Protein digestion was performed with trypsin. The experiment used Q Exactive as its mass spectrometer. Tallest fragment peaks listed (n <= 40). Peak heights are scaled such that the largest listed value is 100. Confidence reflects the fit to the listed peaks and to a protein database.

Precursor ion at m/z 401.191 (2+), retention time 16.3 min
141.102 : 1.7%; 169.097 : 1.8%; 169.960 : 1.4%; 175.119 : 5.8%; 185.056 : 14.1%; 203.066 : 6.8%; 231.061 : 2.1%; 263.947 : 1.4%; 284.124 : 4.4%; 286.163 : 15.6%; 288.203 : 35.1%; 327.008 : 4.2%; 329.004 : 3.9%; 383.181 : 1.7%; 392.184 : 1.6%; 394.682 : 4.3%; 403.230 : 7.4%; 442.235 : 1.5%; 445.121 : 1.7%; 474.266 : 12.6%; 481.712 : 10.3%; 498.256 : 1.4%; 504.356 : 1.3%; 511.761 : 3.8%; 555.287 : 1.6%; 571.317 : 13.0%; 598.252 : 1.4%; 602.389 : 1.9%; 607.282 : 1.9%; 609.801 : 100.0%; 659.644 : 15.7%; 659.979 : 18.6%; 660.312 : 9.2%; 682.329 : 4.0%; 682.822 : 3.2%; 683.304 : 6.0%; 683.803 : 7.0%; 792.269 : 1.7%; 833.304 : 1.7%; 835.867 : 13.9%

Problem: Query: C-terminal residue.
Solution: Arginine, i.e. R.

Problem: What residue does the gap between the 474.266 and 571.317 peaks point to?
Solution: That is a gap of 97.051, so it matches proline (P) (residue mass 97.053).

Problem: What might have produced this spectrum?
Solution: DDPADIR, probability 99%

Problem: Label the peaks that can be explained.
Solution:
175.119,y1
288.203,y2
403.230,y3
474.266,y4
571.317,y5
286.163,y5^2+
231.061,b2
203.066,a2
392.184,prec-H2O^2+
284.124,internal DPA

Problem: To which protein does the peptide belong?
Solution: Laccase abr2 (abr2, E9RBR0, Aspergillus fumigatus), residues 151 to 157.